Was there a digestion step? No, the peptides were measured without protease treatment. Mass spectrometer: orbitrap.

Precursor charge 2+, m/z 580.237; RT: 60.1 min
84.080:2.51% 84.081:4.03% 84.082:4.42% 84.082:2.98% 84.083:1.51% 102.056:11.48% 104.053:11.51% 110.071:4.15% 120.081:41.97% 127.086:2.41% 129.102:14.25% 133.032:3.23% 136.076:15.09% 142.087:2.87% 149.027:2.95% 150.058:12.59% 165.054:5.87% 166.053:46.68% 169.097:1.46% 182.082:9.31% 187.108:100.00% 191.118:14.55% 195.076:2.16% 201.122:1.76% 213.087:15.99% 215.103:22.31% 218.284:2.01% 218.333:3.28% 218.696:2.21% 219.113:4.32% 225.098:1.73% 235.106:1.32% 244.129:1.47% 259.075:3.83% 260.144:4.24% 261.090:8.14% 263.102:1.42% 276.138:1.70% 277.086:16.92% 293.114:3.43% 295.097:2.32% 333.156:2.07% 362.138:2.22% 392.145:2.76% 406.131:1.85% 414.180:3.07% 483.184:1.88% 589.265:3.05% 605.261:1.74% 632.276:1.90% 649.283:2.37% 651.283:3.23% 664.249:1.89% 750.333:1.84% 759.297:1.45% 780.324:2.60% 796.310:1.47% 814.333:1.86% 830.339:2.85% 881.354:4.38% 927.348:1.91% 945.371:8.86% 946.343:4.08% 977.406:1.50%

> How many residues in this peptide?
9 residues in total.

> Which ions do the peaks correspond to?
166.053 y1 +M(+15.99); 295.097 y2 +E; 814.333 y6; 945.371 y7 +M; 215.103 b2 +DV; 589.265 b5 +MKD; 277.086 y2-H2O; 406.131 y3-H2O; 750.333 y6-CH4SO; 796.310 y6-H2O; 927.348 y7-H2O; 977.406 b8-NH3; 187.108 a2; 235.106 DF-CO internal; 244.129 KD internal; 260.144 MK internal; 263.102 DF internal; 392.145 DFE internal; 84.081 Imm-K-NH3; 102.056 Imm-E; 104.053 Imm-M; 120.081 Imm-F

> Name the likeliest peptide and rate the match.
1. DVMKDFEEM(+15.99) [0.95]

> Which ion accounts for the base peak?
The signal at m/z 187.108 is annotated a2: the first 2 residues (DV), charge 1+, minus CO.